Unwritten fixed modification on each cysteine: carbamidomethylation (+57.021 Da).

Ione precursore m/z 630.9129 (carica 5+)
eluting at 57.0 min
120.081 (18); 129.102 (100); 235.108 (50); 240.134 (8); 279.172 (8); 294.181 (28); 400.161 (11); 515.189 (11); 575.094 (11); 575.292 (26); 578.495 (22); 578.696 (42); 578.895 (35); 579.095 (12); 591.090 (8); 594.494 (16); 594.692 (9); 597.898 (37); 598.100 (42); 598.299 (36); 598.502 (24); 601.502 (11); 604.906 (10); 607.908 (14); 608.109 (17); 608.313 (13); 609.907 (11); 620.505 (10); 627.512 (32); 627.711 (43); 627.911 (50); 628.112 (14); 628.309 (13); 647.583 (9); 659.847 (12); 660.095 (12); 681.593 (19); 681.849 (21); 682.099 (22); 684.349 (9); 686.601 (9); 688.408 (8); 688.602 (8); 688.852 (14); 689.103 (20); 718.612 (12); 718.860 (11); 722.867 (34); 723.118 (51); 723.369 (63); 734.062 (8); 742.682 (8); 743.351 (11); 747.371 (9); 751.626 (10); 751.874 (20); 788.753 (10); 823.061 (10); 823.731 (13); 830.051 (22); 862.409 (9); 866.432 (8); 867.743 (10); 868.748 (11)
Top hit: DFHDNSAKARESQECSQRVLELQKKF
Assignment confidence: 90%
Precursor mass error: -1.0 ppm
Intensity explained: 36%
Cleavages seen: 9 of 25
Neutral mass: 3149.528 Da
Residues the ladder does not order: N5-A7, K8-C15, S16-E21, Q23-K24, K25-F26
Annotated peaks: 235.108 (a2), 627.911 (prec-NH3 5+ M+2), 627.711 (prec-NH3 5+ M+1), 578.696 (y24 5+ M+1), 578.895 (y24 5+ M+2), 627.512 (prec-NH3 5+), 294.181 (y2), 830.051 (b21 3+), 578.495 (y24 5+), 120.081 (immonium F), 608.109 (y25 5+ M+1), 607.908 (y25 5+), 628.112 (prec-NH3 5+ M+3), 608.313 (y25 5+ M+2), 579.095 (y24 5+ M+3), 400.161 (b3), 515.189 (b4), 867.743 (b22 3+), 788.753 (y19 3+), 688.408 (y11 2+)

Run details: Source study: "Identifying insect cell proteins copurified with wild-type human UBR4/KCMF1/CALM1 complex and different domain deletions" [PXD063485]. In terms of species, the sample is from Trichoplusia ni. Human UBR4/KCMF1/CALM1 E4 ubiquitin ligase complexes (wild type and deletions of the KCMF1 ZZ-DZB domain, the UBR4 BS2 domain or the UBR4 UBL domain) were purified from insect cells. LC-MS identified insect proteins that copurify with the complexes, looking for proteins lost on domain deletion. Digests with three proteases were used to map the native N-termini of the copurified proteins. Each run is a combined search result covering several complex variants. The sample: strain: High Five cells; material: purified recombinant human UBR4/KCMF1/CALM1 complex with copurified insect proteins; extract: HisTrap affinity and size-exclusion purification. Digested with Asp-N. Measured on Orbitrap Exploris 480 (HCD).